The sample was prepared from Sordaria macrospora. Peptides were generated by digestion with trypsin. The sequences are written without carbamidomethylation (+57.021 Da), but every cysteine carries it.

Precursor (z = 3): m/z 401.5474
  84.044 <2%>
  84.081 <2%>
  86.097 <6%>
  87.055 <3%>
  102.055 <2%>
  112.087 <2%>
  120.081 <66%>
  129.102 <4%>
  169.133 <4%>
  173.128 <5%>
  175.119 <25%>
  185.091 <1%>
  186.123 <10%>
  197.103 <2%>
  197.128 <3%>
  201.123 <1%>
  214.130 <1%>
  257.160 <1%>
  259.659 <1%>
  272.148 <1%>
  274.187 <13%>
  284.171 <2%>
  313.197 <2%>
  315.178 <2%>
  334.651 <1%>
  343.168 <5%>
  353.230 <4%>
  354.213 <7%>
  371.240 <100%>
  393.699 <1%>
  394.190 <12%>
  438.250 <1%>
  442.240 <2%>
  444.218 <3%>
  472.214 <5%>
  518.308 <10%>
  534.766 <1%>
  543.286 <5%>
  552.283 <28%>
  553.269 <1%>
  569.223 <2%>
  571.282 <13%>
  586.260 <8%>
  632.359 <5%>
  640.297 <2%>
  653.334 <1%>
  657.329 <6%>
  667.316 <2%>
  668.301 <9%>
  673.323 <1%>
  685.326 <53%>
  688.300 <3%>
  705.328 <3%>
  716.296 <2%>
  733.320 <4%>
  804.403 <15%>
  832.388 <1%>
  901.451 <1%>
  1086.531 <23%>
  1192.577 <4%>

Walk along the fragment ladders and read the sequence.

The precursor m/z of 401.5474 at charge 3+ translates to a neutral mass of 1201.620 Da.

From a start of water plus a proton (19.018), the y ions read from the C-terminal end:
y1 175.119: +156.101 = R
y2 274.187: +99.068 = V
y3 371.240: +97.053 = P
y4 518.308: +147.068 = F
From the last y ion to the intact peptide (MH+): 684.32 = a stretch of undetermined residues

b ions in order from the N-terminus, measured from a proton (1.007):
b ion 313.197: +312.190 = tentatively R + R
b ion 442.240: +129.043 = E
b ion 571.282: +129.042 = E
b ion 685.326: +114.044 = N
b ion 832.388: +147.062 = F
End of the b ladder to MH+ - H2O: 352.23 = a stretch of undetermined residues

Result: <312.190>EENFPVR, incomplete where a mass is shown.

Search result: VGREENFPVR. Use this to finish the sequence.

VGR accounts for the 312.190 gap (calc. 312.191).
The whole peptide comes to 1201.620 Da, against 1201.620 measured.

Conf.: near certain
Peaks accounted for:
371.24  y3
120.08  immonium F
685.33  b6
552.28  y9^2
175.12  y1
1086.53  y9-NH3
804.40  a7
571.28  b5
274.19  y2
518.31  y4
186.12  y3^2
668.30  b6-NH3
354.21  y3-NH3
657.33  a6
472.21  GREE internal
543.29  a5
343.17  b6^2
353.23  y3-H2O
169.13  PV-CO internal
129.10  a2
197.13  PV internal
87.06  immonium N
102.06  immonium E
84.04  immonium E-H2O
667.32  b6-H2O
112.09  immonium R-NH3
442.24  b4
313.20  b3
553.27  b5-H2O
334.65  b6-NH3^2
214.13  GR internal
257.16  y2-NH3
832.39  b7
259.66  y4^2